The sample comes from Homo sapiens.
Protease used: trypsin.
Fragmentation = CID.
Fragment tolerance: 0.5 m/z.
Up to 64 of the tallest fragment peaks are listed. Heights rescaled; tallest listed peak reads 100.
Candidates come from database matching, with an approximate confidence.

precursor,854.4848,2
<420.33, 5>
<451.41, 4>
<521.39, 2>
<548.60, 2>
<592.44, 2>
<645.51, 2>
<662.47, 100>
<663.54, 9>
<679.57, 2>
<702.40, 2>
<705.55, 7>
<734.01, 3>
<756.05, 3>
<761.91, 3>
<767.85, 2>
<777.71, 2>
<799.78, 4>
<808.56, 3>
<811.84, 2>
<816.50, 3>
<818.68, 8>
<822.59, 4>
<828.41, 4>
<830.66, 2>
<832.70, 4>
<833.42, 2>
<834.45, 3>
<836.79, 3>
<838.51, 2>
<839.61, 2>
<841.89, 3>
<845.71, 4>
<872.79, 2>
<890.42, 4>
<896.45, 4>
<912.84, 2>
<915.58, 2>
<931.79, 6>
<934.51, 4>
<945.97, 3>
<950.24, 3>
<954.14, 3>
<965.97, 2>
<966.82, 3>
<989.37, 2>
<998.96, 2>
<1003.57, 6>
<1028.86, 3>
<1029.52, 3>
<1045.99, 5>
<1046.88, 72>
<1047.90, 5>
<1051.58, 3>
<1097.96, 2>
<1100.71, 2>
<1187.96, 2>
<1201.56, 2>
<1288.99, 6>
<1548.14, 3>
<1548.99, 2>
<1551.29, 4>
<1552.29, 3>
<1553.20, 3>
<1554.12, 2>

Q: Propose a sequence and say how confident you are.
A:
  [TMTpro]-DTALLLDPNIYR (99%)

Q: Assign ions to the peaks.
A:
b1: 420.33
y3: 451.41
b2: 521.39
b3: 592.44
y5: 662.47
y5 iso1: 663.54
b4: 705.55
b5: 818.68
b6: 931.79
y8: 1003.57
b7-H2O: 1028.86
b7: 1046.88
b7 iso1: 1047.90
y11: 1288.99

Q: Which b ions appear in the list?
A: b1, b2, b3, b4, b5, b6 and b7.

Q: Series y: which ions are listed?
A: y3, y5, y8 and y11.

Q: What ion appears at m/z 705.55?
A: What appears at m/z 705.55 is b4, namely the first 4 residues (DTAL), charge 1+.